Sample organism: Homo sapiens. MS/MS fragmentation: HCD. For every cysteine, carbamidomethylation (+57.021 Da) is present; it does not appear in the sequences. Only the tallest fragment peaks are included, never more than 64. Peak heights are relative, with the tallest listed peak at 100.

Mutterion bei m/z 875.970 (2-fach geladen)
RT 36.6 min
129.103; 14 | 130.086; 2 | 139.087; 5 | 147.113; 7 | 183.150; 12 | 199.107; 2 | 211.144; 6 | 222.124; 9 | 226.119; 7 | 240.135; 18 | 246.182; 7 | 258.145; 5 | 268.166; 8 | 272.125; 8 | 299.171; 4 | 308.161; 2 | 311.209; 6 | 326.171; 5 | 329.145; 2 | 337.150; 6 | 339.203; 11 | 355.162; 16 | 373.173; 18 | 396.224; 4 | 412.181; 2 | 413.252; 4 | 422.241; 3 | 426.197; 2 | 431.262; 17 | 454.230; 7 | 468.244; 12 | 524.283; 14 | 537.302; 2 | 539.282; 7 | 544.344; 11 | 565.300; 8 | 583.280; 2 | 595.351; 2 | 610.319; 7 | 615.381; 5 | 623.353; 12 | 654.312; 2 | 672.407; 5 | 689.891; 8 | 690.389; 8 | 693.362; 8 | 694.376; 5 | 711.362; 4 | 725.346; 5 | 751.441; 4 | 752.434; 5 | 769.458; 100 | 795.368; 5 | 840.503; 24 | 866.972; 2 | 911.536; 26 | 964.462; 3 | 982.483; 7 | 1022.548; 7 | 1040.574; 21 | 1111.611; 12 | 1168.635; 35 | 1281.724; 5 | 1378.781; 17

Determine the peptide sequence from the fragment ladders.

Precursor neutral mass is 1749.925 Da (m/z 875.970, charge state 2+).

y ladder as read from the C-terminus, with water plus a proton (19.018) as the base:
y1 147.113: +128.095 = K
y2 246.182: +99.069 = V
y4 431.262: +185.080 = maybe A + N, or G + Q; order not shown
y5 544.344: +113.082 = L/I
y6 615.381: +71.037 = A
y7 672.407: +57.026 = G
y8 769.458: +97.051 = P
y9 840.503: +71.045 = A
y10 911.536: +71.033 = A
y11 1040.574: +129.038 = E
y12 1111.611: +71.037 = A
y13 1168.635: +57.024 = G
y14 1281.724: +113.089 = L/I
y15 1378.781: +97.057 = P
The last y ion falls 372.15 short of MH+, which corresponds to possibly W + W

b series, read from the N-terminus, beginning at a proton (1.007):
b2 258.145: +257.138 = maybe E + K, or R + T; order not shown
b3 373.173: +115.028 = D
b? 711.362: +338.189 = an open gap
b? 982.483: +271.121 = maybe D + R; order not shown

From these steps alone: [257.138]DPLGAEAAPGAL[185.080]VK. L = Leu or Ile.

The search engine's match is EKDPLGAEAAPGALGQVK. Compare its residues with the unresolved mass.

257.138: EK, 257.138 by calculation
185.080: GQ, 185.080 by calculation
Peptide mass: 1749.926 Da (calculated).

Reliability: 0.99
Peak annotations: y1-18 at 129.10 | y1-17 at 130.09 | y1 at 147.11 | PL-28 internal at 183.15 | PL internal at 211.14 | APG internal at 226.12 | b2-18 at 240.14 | y2 at 246.18 | b2 at 258.15 | PLG internal at 268.17 | AEA internal at 272.13 | LGQ internal at 299.17 | DPL internal at 326.17 | GAEA internal at 329.15 | PLGA internal at 339.20 | b3-18 at 355.16 | b3 at 373.17 | PGALG internal at 396.22 | y4-18 at 413.25 | y4 at 431.26 | PLGAE internal at 468.24 | PGALGQ internal at 524.28 | PLGAEA internal at 539.28 | y5 at 544.34 | b5-18 at 565.30 | y6 at 615.38 | y7 at 672.41 | y15^2+ at 689.89 | y15^2+ isotope at 690.39 | b7-18 at 693.36 | b7 at 711.36 | y8-17 at 752.43 | y8 at 769.46 | y9 at 840.50 | precursor-18^2+ at 866.97 | y10 at 911.54 | b10-18 at 964.46 | b10 at 982.48 | y11-18 at 1022.55 | y11 at 1040.57 | y12 at 1111.61 | y13 at 1168.64 | y14 at 1281.72 | y15 at 1378.78